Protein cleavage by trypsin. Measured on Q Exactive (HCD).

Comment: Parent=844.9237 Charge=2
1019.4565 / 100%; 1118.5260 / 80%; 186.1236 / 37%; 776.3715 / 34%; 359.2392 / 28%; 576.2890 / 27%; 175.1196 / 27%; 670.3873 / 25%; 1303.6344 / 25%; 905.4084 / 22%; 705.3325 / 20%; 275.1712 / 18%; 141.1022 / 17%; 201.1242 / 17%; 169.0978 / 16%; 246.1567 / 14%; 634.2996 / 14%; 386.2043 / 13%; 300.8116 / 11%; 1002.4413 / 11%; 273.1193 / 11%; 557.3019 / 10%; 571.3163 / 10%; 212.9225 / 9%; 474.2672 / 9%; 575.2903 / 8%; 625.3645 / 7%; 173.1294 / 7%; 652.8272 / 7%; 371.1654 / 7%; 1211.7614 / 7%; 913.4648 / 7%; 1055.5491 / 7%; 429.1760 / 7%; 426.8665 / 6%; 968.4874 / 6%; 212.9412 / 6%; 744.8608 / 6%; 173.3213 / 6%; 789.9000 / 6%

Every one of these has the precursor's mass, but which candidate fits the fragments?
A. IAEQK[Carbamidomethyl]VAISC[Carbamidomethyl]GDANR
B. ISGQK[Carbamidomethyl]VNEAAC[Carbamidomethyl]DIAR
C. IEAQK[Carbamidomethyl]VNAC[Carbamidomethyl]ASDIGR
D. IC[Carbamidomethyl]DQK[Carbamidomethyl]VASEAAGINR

B fits best. Ion matches (b and y): 1 for A, 18 for B, 1 for C and 1 for D.

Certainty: fairly confident
Labelled peaks: a(2)+ 173.1294, y(1)+ 175.1196, b(2)+ 201.1242, y(2)+ 246.1567, internal SGQ 273.1193, y(3)+ 359.2392, b(4)+ 386.2043, y(4)+ 474.2672, b(5)+ 571.3163, y(5)+ 634.2996, b(6)+ 670.3873, y(6)+ 705.3325, y(13)++ 744.8608, y(7)+ 776.3715, y(8)+ 905.4084, b(8)+ 913.4648, y(9)-NH3+ 1002.4413, y(9)+ 1019.4565, b(10)+ 1055.5491, y(10)+ 1118.5260, y(11)+ 1303.6344